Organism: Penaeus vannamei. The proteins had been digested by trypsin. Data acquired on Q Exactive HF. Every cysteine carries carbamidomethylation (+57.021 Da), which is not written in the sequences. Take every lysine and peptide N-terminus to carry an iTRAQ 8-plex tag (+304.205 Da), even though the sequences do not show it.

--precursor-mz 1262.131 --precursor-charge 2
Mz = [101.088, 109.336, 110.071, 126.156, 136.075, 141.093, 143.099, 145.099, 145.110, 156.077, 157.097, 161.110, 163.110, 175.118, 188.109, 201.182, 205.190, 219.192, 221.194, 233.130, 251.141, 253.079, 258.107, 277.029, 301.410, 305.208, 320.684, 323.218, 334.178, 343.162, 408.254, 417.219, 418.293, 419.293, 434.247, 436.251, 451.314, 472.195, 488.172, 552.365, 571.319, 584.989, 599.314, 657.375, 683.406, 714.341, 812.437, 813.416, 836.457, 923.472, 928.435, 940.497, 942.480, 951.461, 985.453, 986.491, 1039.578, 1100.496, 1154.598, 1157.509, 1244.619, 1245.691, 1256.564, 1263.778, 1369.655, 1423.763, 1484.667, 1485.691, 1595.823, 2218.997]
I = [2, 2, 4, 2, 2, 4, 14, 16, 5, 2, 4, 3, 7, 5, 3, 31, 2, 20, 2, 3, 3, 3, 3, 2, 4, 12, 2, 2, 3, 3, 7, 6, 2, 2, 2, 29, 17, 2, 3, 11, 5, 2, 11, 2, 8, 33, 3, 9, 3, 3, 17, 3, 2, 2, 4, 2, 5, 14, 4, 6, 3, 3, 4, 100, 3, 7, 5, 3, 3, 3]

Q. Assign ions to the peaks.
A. y1 +K at 451.31 | y2 +T at 552.37 | y3 +M at 683.41 | y4 +E at 812.44 | y5 +Q at 940.50 | y6 +V at 1039.58 | y7 +D at 1154.60 | y10 +GVI at 1423.76 | y12 +GN(+0.98) at 1595.82 | b1 +M at 436.25 | b2 +Y at 599.31 | b3 +D at 714.34 | b4 +V at 813.42 | b5 +D at 928.44 | b6 +G at 985.45 | b7 +N(+0.98) at 1100.50 | b8 +G at 1157.51 | b9 +V at 1256.56 | b10 +I at 1369.66 | b11 +D at 1484.67 | y5-NH3 at 923.47 | a1 at 408.25 | a2 at 571.32 | internal-GV at 157.10 | internal-QE at 258.11 | internal-DVQ at 343.16 | imm(Y) at 136.08

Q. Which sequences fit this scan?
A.
1. MYDVDGN(+0.98)GVIDVQEMTK	0.99

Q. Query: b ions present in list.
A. b1, b2, b3, b4, b5, b6, b7, b8, b9, b10 and b11.